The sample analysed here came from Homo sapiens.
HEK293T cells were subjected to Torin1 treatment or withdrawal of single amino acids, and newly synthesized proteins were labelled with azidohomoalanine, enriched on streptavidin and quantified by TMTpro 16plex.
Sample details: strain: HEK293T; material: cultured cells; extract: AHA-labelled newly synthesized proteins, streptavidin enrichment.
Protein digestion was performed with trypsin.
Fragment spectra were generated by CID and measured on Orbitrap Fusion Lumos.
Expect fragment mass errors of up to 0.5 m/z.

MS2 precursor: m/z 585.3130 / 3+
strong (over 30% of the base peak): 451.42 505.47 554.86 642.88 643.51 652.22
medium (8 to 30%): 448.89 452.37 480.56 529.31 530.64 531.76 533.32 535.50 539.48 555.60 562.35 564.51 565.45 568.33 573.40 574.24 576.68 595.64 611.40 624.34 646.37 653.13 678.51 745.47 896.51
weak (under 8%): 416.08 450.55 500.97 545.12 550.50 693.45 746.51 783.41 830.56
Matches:
* [TMTpro]-DFTDLIVINEDR	90%
Modifications: a TMTpro tag on the N-terminus; Formula: C71[13C]7H125N17[15N]2O26; Bonds covered: 5 of 11; Source protein: Ribosome production factor 1 (RPF1, Q9H9Y2); Position in protein: 191-202; Taxon: Homo sapiens; Order not shown by the fragments: D1-D4, N9-R12
Annotation:
y4 533.32
y5 646.37
y6 745.47
b4 783.41
b5 896.51
b6^2 505.47
b7^2 554.86
b8^2 611.40
y6+i 746.51